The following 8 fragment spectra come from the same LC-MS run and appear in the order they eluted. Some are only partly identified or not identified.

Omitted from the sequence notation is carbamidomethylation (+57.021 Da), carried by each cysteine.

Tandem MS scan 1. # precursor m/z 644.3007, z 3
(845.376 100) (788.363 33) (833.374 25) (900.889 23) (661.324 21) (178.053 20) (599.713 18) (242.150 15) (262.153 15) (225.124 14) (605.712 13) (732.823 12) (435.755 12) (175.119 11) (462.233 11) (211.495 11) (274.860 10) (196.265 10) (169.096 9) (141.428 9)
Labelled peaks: [(175.119, "y1 +R"), (262.153, "y2 +S"), (462.233, "y4 +AE"), (661.324, "y6 +AQ"), (833.374, "y8 +GD"), (788.363, "y14++"), (845.376, "y15++ +N"), (242.150, "b2 +LQ"), (900.889, "y16-NH3++"), (225.124, "b2-NH3")]
Shortlist:
1. LQNVERNEN[Deamidated]GDAQAESR (80%)
2. LQNVERN[Deamidated]ENGDAQAESR (10%)
Observed mass: 1929.880 Da

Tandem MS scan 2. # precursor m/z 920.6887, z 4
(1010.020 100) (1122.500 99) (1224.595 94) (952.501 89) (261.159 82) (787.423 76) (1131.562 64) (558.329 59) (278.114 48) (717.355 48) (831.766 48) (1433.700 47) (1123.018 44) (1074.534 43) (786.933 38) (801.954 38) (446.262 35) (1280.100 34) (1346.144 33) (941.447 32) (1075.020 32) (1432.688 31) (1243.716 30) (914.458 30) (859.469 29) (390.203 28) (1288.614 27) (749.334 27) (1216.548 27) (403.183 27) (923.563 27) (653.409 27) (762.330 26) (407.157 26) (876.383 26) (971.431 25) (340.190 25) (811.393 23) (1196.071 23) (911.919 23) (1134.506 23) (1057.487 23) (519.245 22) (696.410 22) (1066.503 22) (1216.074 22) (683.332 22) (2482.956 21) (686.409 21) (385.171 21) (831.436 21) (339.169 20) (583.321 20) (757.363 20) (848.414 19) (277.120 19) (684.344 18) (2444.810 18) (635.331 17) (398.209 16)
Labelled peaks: [(446.262, "y4"), (583.321, "y5 +H"), (696.410, "y6 +L"), (923.563, "y8 +KV"), (801.954, "y15++"), (859.469, "y16++ +D"), (952.501, "y18++ +GE"), (635.331, "y18+++"), (1010.020, "y19++ +D"), (1074.534, "y20++ +E"), (1131.562, "y21++ +N"), (1196.071, "y22++ +E"), (1224.595, "y23++ +G"), (1288.614, "y24++ +Q"), (261.159, "b2 +IF"), (390.203, "b3 +E"), (519.245, "b4 +E"), (762.330, "b6 +QD"), (876.383, "b7 +N"), (340.190, "y6-NH3++"), (1216.074, "y23-NH3++"), (1280.100, "y24-NH3++"), (277.120, "FE internal")]
Shortlist:
1. IFEEQDNLNQGENEDGEDGEHLSGVKVLHGLEK selected as M+1 (95%)
Formula: C155H240N44O60
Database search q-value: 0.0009
Observed mass: 3678.726 Da (M+1 peak)

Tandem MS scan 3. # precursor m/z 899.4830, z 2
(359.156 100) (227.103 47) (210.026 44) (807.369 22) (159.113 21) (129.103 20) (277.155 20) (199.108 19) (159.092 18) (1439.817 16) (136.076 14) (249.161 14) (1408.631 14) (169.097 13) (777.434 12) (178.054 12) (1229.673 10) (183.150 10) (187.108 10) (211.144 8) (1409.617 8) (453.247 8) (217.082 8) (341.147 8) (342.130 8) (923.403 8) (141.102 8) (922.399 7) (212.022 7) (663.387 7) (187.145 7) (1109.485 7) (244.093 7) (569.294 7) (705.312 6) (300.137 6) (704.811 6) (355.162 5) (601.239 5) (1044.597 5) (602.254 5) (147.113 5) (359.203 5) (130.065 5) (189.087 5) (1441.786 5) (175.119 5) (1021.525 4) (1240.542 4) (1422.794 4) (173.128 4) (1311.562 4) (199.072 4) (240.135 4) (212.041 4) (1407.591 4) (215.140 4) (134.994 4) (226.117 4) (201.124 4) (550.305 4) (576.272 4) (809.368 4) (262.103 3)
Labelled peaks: [(262.103, "y2 +EN"), (359.156, "y3 +P"), (569.294, "y5 +PI"), (1021.525, "y10"), (777.434, "b7"), (1044.597, "b10 +PGI"), (1229.673, "b12 +NA"), (1439.817, "b14 +PI"), (244.093, "y2-H2O"), (341.147, "y3-H2O"), (342.130, "y3-NH3"), (1422.794, "b14-NH3"), (453.247, "PGINA internal")]
Shortlist:
1. KIMTVGFPGINAPIPEN (85%)
Formula: C82H132N20O23S
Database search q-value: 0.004
Observed mass: 1796.951 Da

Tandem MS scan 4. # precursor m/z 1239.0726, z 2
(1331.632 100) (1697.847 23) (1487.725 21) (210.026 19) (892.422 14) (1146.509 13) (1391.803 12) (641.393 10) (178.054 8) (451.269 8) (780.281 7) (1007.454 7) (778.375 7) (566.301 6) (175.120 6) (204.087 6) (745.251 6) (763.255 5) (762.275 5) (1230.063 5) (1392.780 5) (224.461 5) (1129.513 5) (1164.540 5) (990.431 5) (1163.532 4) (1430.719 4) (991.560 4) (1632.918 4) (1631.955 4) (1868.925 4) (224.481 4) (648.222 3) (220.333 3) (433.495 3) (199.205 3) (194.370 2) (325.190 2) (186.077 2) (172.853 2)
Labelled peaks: [(175.120, "y1 +R"), (451.269, "y3 +YL"), (566.301, "y4 +D"), (778.375, "y6 +PD"), (892.422, "y7 +N"), (1007.454, "y8 +D"), (1163.532, "y10 +GV"), (1331.632, "y12 +PA"), (1430.719, "y13 +V"), (1487.725, "y14 +G"), (1697.847, "y16 +PL"), (1868.925, "y18 +GN"), (780.281, "b8"), (990.431, "b10 +PL"), (1146.509, "b12 +GV"), (648.222, "b7-H2O"), (762.275, "b8-H2O"), (763.255, "b8-NH3"), (1230.063, "p-H2O++"), (325.190, "NPL internal"), (1164.540, "y10 isotope")]
Shortlist:
1. SGN[Deamidated]GEYGNPLGVPAGVDNPDDYLR (90%)
Formula: C106H157N29O40
Observed mass: 2476.131 Da

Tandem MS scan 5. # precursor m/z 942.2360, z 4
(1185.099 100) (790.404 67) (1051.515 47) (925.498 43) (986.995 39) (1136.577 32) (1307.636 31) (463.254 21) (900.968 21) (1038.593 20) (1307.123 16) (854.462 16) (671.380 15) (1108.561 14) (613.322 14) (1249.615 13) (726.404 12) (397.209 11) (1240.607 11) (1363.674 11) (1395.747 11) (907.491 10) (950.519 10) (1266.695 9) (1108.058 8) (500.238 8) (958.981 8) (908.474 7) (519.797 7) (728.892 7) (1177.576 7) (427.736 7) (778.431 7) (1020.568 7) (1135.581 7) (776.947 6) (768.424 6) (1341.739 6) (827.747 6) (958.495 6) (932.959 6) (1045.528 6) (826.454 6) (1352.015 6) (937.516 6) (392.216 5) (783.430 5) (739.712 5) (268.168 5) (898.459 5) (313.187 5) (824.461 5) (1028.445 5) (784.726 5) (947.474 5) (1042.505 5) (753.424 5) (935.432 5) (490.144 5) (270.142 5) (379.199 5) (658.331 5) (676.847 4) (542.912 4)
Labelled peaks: [(1341.739, "y11"), (671.380, "y11++"), (728.892, "y12++ +D"), (778.431, "y13++ +V"), (900.968, "y15++ +NM"), (958.495, "y16++ +D"), (986.995, "y17++ +G"), (658.331, "y17+++"), (1051.515, "y18++ +E"), (1108.058, "y19++ +I"), (1136.577, "y20++ +G"), (1185.099, "y21++ +P"), (790.404, "y21+++"), (1249.615, "y22++ +E"), (1307.123, "y23++ +D"), (1363.674, "y24++ +L"), (500.238, "b5"), (613.322, "b6 +I"), (726.404, "b7 +L"), (854.462, "b8 +Q"), (925.498, "b9 +A"), (1038.593, "b10 +L"), (1266.695, "b12 +LD"), (1395.747, "b13 +E"), (824.461, "y7-NH3"), (1042.505, "y18-H2O++"), (1240.607, "y22-H2O++"), (907.491, "b9-H2O"), (908.474, "b9-NH3"), (1020.568, "b10-H2O"), (268.168, "PGI internal"), (313.187, "LQA internal"), (397.209, "EPGI internal"), (1108.561, "y19++ isotope"), (1307.636, "y23++ isotope")]
Shortlist:
1. TPSDVILQALLDEPGIEGDNMVDSKERVEPEVLR selected as M+2 (98%)
Formula: C161H267N43O58S
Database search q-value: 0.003
Protein: Mediator of RNA polymerase II transcription subunit 14 (MED14, Q9SR02)
Position in protein: 396-429
Observed mass: 3764.915 Da (M+2 peak)

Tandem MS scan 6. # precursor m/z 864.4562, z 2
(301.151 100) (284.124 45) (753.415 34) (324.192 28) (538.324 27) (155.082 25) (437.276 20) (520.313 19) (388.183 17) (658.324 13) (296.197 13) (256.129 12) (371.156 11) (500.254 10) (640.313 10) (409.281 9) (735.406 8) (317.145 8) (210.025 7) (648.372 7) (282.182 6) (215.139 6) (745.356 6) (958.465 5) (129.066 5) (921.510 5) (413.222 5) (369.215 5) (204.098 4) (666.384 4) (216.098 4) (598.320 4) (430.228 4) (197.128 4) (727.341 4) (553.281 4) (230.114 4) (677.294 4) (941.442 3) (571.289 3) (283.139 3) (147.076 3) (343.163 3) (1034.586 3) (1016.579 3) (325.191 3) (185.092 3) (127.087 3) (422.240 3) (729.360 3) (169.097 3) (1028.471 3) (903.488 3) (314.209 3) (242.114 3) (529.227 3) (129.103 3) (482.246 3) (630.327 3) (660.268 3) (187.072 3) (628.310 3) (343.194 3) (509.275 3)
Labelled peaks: [(147.076, "y1 +Q"), (204.098, "y2 +G"), (301.151, "y3 +P"), (388.183, "y4 +S"), (677.294, "y7 +MSA"), (958.465, "y10 +PAI"), (129.066, "y1-H2O"), (187.072, "y2-NH3"), (283.139, "y3-H2O"), (284.124, "y3-NH3"), (371.156, "y4-NH3"), (529.227, "y6-NH3"), (660.268, "y7-NH3"), (941.442, "y10-NH3"), (1028.471, "y11-NH3"), (324.192, "b3-NH3"), (437.276, "b4-NH3"), (538.324, "b5-NH3"), (666.384, "b6-NH3"), (753.415, "b7-NH3"), (921.510, "b9-NH3"), (1034.586, "b10-NH3"), (127.087, "PG-CO internal"), (155.082, "PG internal"), (169.097, "PA internal"), (185.092, "SP internal"), (197.128, "LT-H2O internal"), (215.139, "LT internal"), (216.098, "QS internal"), (230.114, "TQ internal"), (242.114, "SPG internal"), (256.129, "SPA internal"), (282.182, "PAI internal"), (296.197, "VLT-H2O internal"), (314.209, "VLT internal"), (317.145, "TQS internal"), (343.163, "SASP internal"), (369.215, "SPAI internal"), (413.222, "PAIM internal"), (430.228, "LTQS internal"), (500.254, "PAIMS internal"), (571.289, "PAIMSA internal")]
Shortlist:
1. QIVLTQSPAIMSASPGQ (90%)
Formula: C74H126N20O25S
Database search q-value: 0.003
Observed mass: 1726.898 Da

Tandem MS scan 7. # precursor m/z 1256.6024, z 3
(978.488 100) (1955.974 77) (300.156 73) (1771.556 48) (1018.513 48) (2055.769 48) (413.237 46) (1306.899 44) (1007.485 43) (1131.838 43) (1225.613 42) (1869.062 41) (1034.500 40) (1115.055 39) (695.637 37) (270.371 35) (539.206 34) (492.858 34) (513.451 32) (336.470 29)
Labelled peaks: [(1955.974, "y16"), (978.488, "y16++"), (300.156, "b3 +AVE"), (413.237, "b4 +I"), (1018.513, "b9")]
Shortlist:
1. AVEILEAYEGTLEDDYPPENELIEHTEMILYK selected as M+1 (60%)
Observed mass: 3766.785 Da (M+1 peak)

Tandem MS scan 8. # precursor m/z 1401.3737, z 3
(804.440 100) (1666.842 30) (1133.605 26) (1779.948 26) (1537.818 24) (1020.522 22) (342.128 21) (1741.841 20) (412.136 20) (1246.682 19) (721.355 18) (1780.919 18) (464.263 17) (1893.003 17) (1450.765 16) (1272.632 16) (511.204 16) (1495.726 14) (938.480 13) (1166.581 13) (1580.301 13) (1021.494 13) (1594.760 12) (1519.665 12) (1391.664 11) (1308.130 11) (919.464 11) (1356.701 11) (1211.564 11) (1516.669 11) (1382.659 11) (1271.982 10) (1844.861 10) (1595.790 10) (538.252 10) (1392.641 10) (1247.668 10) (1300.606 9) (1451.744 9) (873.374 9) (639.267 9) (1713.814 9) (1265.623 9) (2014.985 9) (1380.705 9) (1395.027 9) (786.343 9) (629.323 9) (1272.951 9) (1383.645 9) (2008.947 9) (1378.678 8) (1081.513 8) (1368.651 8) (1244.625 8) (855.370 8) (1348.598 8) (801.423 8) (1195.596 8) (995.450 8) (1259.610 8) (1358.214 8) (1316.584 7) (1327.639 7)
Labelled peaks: [(464.263, "y4"), (804.440, "y7 +PKD"), (919.464, "y8 +D"), (1020.522, "y9 +T"), (1133.605, "y10 +L"), (1246.682, "y11 +I"), (1450.765, "y13 +GF"), (1537.818, "y14 +S"), (1666.842, "y15 +E"), (1779.948, "y16 +I"), (1893.003, "y17 +L"), (1300.606, "b12"), (1713.814, "b16"), (1844.861, "b17 +M"), (938.480, "y17-NH3++"), (1383.645, "b13-H2O"), (995.450, "b18-H2O++"), (1395.027, "p-NH3+++"), (342.128, "DPE internal")]
Shortlist:
1. IASDPEDESVKETAQLMYQTALIESGFILTDPKDFAAR selected as M+2 (40%)
2. IASDPEDESVKETAQLMYQTALIESGFLLTDPKDFAAR selected as M+2 (40%)
3. IASDPEDESVKETAQLMYQ[Deamidated]TALIESGFILTDPKDFAAR selected as M+1 (10%)
Observed mass: 4201.099 Da (M+2 peak)

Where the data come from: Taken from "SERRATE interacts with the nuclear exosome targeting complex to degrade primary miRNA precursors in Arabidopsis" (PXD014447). The sample originates from Arabidopsis thaliana. Proteins were digested with trypsin. Instrument of acquisition: Q Exactive.